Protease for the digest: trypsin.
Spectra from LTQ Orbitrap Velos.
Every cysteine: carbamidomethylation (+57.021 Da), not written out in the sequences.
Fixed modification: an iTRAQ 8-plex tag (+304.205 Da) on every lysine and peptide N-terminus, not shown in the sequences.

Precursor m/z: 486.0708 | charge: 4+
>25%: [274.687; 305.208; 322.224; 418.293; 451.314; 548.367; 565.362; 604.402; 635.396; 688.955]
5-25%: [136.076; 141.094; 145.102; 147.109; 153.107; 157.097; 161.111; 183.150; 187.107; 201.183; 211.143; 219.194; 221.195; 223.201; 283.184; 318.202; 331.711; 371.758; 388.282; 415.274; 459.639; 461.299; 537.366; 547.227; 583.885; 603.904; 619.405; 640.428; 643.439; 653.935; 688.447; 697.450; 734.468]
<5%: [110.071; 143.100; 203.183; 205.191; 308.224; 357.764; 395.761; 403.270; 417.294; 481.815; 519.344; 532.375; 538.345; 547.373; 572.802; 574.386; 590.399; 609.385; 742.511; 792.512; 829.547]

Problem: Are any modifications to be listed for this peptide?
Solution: No.

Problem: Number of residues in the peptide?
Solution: Residue count: 9.

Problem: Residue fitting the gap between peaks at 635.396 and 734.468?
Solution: A residue mass of 99.068, that of valine (V), matches the observed gap of 99.072.

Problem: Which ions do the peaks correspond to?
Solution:
451.31  y1
548.37  y2
274.69  y2(2+)
635.40  y3
318.20  y3(2+)
734.47  y4
583.89  y5(2+)
640.43  y6(2+)
688.96  y7(2+)
459.64  y7(3+)
418.29  b1
565.36  b2
604.40  b5(2+)
653.94  b6(2+)
697.45  b7(2+)
688.45  b7-H2O(2+)
537.37  a2
481.82  p-NH3(4+)
187.11  internal VS
211.14  internal PL
532.38  internal KV
619.41  internal KVS
643.44  internal PLK
742.51  internal PLKV
305.21  tag ion

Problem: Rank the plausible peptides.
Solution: LFPLKVSPK
Estimated confidence: almost certain, 99%

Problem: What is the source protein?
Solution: Uncharacterized protein (PTTT1_LOCUS22937, A0A8J9SLY0), residues 5 to 13.

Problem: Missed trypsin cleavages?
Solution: missed=1; after K5.

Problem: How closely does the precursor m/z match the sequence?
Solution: Computed m/z 486.0720, giving -2.6 ppm error.

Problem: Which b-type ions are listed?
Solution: b1, b2, b5, b6 and b7.